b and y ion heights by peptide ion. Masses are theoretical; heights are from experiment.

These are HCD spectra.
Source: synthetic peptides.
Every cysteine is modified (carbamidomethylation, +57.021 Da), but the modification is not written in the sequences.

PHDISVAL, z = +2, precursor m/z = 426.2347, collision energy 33
(132.102 100.0) = y1
(203.139 49.0) = y2
(235.119 47.0) = b2
(275.635 3.0) = b5++
(350.146 62.0) = b3
(463.230 27.0) = b4
(550.262 41.0) = b5
(649.330 20.0) = b6
(720.367 13.0) = b7

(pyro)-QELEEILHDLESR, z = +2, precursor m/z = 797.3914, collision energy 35
(175.119 11.0) = y1
(241.082 8.0) = b2
(262.151 41.0) = y2
(354.166 56.0) = b3
(378.685 26.0) = y6++
(391.194 10.0) = y3
(435.227 10.0) = y7++
(483.209 46.0) = b4
(491.769 7.0) = y8++
(504.278 37.0) = y4
(556.291 10.0) = y9++
(612.251 38.0) = b5
(619.305 46.0) = y5
(620.812 8.0) = y10++
(677.354 7.0) = y11++
(725.335 10.0) = b6
(756.363 100.0) = y6
(869.448 93.0) = y7
(975.478 4.0) = b8
(982.532 34.0) = y8
(1090.505 9.0) = b9
(1111.574 24.0) = y9
(1203.589 2.0) = b10
(1240.617 11.0) = y10
(1332.632 5.0) = b11

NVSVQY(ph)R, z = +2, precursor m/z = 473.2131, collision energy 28
(175.119 5.0) = y1
(214.119 17.0) = b2
(301.151 3.0) = b3
(418.149 4.0) = y2
(546.207 16.0) = y3
(645.276 17.0) = y4
(732.308 100.0) = y5

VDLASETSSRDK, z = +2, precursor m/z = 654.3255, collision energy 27
(147.113 6.0) = y1
(215.103 15.0) = b2
(262.140 3.0) = y2
(328.187 38.0) = b3
(399.224 16.0) = b4
(418.241 2.0) = y3
(455.217 10.0) = y8++
(486.256 4.0) = b5
(490.736 21.0) = y9++
(505.273 6.0) = y4
(547.278 100.0) = y10++
(581.273 1.0) = b11++
(592.305 14.0) = y5
(604.791 31.0) = y11++
(615.298 5.0) = b6
(693.353 33.0) = y6
(716.346 2.0) = b7
(822.395 22.0) = y7
(909.427 65.0) = y8
(980.464 31.0) = y9
(1046.511 3.0) = b10
(1093.548 7.0) = y10
(1161.538 7.0) = b11
(1208.575 3.0) = y11

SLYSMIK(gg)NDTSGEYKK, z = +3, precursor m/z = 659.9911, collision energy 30
(147.113 9.0) = y1
(201.123 34.0) = b2
(275.208 6.0) = y2
(356.187 2.0) = y6++
(364.187 5.0) = b3
(406.711 2.0) = y7++
(438.271 7.0) = y3
(451.219 2.0) = b4
(521.246 3.0) = y9++
(582.259 2.0) = b5
(624.335 7.0) = y5
(642.315 25.0) = y10++
(698.857 23.0) = y11++
(711.367 12.0) = y6
(764.377 28.0) = y12++
(807.893 64.0) = y13++
(812.415 12.0) = y7
(889.425 100.0) = y14++
(927.442 9.0) = y8
(1041.485 23.0) = y9
(1283.623 10.0) = y10
(1396.707 2.0) = y11

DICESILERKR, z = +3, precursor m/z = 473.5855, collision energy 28
(175.119 3.0) = y1
(229.118 5.0) = b2
(451.283 7.0) = y7++
(515.804 16.0) = y8++
(595.819 100.0) = y9++

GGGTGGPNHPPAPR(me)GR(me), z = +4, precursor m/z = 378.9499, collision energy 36
(115.050 12.0) = b2
(172.072 3.0) = b3
(189.135 3.0) = y1
(246.156 2.0) = y2
(257.166 2.0) = y4++
(260.161 5.0) = y7+++
(273.119 1.0) = b4
(292.685 2.0) = y5++
(305.847 3.0) = y8+++
(341.211 40.0) = y6++
(376.212 3.0) = y10+++
(389.738 100.0) = y7++
(395.220 4.0) = y11+++
(414.227 4.0) = y12+++
(458.267 8.0) = y8++
(513.326 1.0) = y4
(515.289 5.0) = y9++
(563.815 2.0) = y10++
(584.363 1.0) = y5
(592.326 2.0) = y11++
(620.837 2.0) = y12++
(681.415 8.0) = y6
(778.468 5.0) = y7

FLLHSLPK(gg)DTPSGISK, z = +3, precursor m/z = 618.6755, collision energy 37
(147.113 25.0) = y1
(234.145 61.0) = y2
(261.160 37.0) = b2
(294.671 9.0) = y6++
(347.229 10.0) = y3
(374.244 4.0) = b3
(404.250 22.0) = y4
(491.282 27.0) = y5
(511.303 18.0) = b4
(572.304 21.0) = y10++
(588.335 100.0) = y6
(598.335 41.0) = b5
(672.362 4.0) = y12++
(689.383 34.0) = y7
(711.419 37.0) = b6
(740.891 4.0) = y13++
(754.399 2.0) = b13++
(804.410 33.0) = y8
(808.472 2.0) = b7
(1046.548 5.0) = y9
(1143.600 7.0) = y10
(1343.717 2.0) = y12

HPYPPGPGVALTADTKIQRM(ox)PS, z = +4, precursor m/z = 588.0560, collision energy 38
(106.050 11.0) = y1
(203.103 50.0) = y2
(235.119 37.0) = b2
(296.648 2.0) = b5++
(350.138 5.0) = y3
(373.685 8.0) = b7++
(374.195 3.0) = y6++
(388.201 5.0) = y10+++
(398.182 44.0) = b3
(402.195 24.0) = b8++
(438.242 12.0) = y7++
(451.730 10.0) = b9++
(487.248 3.0) = b10++
(488.766 27.0) = y8++
(495.235 33.0) = b4
(506.239 12.0) = y4
(546.279 15.0) = y9++
(581.798 20.0) = y10++
(594.314 3.0) = b12++
(632.322 52.0) = y11++
(634.298 40.0) = y5
(649.309 100.0) = b6
(688.864 19.0) = y12++
(716.374 4.0) = b20+++
(724.382 26.0) = y13++
(747.382 37.0) = y6
(773.917 6.0) = y14++
(802.427 10.0) = y15++
(803.383 75.0) = b8
(875.477 18.0) = y7
(902.452 12.0) = b9
(973.489 8.0) = b10
(976.524 11.0) = y8
(1091.551 7.0) = y9
(1162.589 7.0) = y10
(1263.636 5.0) = y11

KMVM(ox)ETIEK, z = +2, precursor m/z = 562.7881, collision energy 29
(147.113 67.3) = y1
(260.143 18.2) = b2
(276.155 43.7) = y2
(359.211 14.6) = b3
(368.672 5.5) = b6++
(389.239 10.9) = y3
(433.220 5.5) = y7++
(490.287 21.8) = y4
(498.741 5.5) = y8++
(506.247 5.5) = b4
(619.330 16.4) = y5
(635.289 10.9) = b5
(736.337 27.3) = b6
(766.365 38.2) = y6
(849.421 47.3) = b7
(865.434 89.1) = y7
(978.463 41.8) = b8
(996.474 100.0) = y8

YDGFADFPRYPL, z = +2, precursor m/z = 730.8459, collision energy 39
(132.102 19.0) = y1
(229.155 41.0) = y2
(279.098 67.0) = b2
(336.119 50.0) = b3
(392.218 10.0) = y3
(548.319 9.0) = y4
(645.372 77.0) = y5
(792.440 100.0) = y6
(907.467 27.0) = y7
(978.504 38.0) = y8
(1125.573 6.0) = y9
(1182.594 18.0) = y10
(1297.621 7.0) = y11

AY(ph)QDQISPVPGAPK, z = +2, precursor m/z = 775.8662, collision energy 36
(147.113 4.0) = y1
(244.166 37.0) = y2
(315.074 29.0) = b2
(315.203 5.0) = y3
(372.224 4.0) = y4
(443.133 14.0) = b3
(469.277 100.0) = y5
(558.160 14.0) = b4
(568.345 2.0) = y6
(665.398 15.0) = y7
(686.218 5.0) = b5
(752.430 27.0) = y8
(799.302 3.0) = b6
(865.514 8.0) = y9
(993.573 3.0) = y10
(1108.600 5.0) = y11

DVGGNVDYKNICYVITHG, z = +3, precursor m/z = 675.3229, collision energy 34
(213.098 100.0) = y2
(214.119 6.0) = y4++
(215.103 55.0) = b2
(272.124 10.0) = b3
(314.146 72.0) = y3
(329.146 8.0) = b4
(345.184 1.0) = y6++
(427.230 32.0) = y4
(443.188 14.0) = b5
(526.298 16.0) = y5
(542.257 4.0) = b6
(602.811 11.0) = y10++
(689.362 15.0) = y6
(741.856 11.0) = y12++
(791.390 6.0) = y13++
(848.412 8.0) = y14++
(849.392 19.0) = y7
(876.922 4.0) = y15++
(905.433 27.0) = y16++
(906.435 8.0) = b16++
(948.442 2.0) = b9
(962.476 8.0) = y8
(1062.485 3.0) = b10
(1076.519 12.0) = y9
(1204.614 3.0) = y10